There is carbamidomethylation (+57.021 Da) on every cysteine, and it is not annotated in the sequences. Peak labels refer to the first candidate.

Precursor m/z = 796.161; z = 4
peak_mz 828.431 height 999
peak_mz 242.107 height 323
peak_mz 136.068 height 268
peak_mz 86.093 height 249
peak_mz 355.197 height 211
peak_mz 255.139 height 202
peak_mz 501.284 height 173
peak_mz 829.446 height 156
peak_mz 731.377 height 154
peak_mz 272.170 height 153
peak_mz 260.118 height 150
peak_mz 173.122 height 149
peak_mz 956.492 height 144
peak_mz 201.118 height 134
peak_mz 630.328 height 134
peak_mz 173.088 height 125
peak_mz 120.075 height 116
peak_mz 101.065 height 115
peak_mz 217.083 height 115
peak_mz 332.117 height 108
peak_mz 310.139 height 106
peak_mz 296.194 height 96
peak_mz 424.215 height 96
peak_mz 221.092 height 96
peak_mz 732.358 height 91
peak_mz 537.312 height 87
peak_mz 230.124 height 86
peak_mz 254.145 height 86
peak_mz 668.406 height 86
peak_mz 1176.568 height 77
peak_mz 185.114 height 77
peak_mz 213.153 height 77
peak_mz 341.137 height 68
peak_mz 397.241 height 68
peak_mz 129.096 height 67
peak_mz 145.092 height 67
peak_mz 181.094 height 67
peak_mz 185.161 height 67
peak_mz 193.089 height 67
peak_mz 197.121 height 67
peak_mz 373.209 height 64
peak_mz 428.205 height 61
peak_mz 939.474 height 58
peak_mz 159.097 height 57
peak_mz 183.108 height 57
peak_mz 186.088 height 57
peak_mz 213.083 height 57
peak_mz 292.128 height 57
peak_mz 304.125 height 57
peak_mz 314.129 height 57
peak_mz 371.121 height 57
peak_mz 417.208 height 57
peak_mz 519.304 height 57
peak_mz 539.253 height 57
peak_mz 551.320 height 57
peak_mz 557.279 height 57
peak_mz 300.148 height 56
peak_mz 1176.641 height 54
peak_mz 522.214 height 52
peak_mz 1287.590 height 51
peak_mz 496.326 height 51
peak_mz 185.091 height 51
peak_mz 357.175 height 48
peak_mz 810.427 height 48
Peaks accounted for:
* 173.088 = b2
* 217.083 = internal-SE
* 221.092 = internal-GY
* 242.107 = b3-H2O
* 255.139 = y2-NH3
* 260.118 = b3
* 272.170 = y2
* 292.128 = internal-YQ
* 332.117 = internal-SED
* 355.197 = b4-H2O
* 357.175 = y6-H2O 2+
* 373.209 = b4
* 501.284 = y4
* 630.328 = y5
* 668.406 = b7-H2O
* 731.377 = y6
* 810.427 = y7-H2O
* 828.431 = y7
* 829.446 = y7 iso1
* 939.474 = y8-NH3
* 956.492 = y8
* 1176.568 = y10
* 1287.590 = y11-H2O
Shortlist: {"TASIITVFSVSEDGSVLAVEGYQPTETQPR": "fairly high, 90%"}
Mods: none | Calculated monoisotopic mass: 3180.5827 Da | Share of listed intensity explained: 52% | Bond coverage: 10 of 29 | Neutral mass: 3180.615 Da

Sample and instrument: Enzyme used for proteolysis: trypsin.